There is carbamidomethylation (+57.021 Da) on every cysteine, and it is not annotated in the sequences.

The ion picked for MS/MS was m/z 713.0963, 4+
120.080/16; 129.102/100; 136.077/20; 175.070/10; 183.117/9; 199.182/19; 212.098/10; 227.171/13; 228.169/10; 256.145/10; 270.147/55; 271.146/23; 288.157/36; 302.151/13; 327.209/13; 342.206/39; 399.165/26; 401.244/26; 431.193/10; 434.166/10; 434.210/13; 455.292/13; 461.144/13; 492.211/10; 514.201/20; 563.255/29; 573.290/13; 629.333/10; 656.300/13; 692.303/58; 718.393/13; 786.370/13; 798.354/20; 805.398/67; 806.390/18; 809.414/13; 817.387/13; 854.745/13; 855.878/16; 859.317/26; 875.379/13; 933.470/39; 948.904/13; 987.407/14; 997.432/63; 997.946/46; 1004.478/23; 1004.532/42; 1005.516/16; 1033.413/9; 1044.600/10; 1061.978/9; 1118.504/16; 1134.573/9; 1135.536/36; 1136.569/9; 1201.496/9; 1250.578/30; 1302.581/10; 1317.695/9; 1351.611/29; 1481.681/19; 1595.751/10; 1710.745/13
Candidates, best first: {"SSILLDVKPWDDETDMAKLEECVR": 0.99}
Bonds covered: 15 of 23 | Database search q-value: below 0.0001
Peak identities: b2 (175.070), int. VK (228.169), b3-H2O (270.147), b3 (288.157), int. PWD (399.165), b4 (401.244), y3 (434.210), y4 (563.255), y5 (692.303), y13 2+ (798.354), y6 (805.398), y21 3+ (854.745), y14 2+ (855.878), y7 (933.470), y15 2+ (948.904), y16 2+ (997.432), y8 (1004.532), b20-NH3 2+ (1135.536), y10 (1250.578), y11 (1351.611), y14 (1710.745)

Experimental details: Species of origin: Cyprinus carpio. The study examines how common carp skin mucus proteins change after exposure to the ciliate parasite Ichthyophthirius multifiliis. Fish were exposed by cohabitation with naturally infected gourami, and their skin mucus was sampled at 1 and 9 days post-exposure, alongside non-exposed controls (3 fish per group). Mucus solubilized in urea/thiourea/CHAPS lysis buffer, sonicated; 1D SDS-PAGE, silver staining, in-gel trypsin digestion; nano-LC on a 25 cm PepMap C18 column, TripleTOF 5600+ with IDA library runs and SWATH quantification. Recorded for this sample: material: skin mucus; treatment: Ichthyophthirius multifiliis exposure by cohabitation; time: 1 day post-exposure; group: exposed 1 day. Digestion was done with trypsin. Recorded on TripleTOF 5600.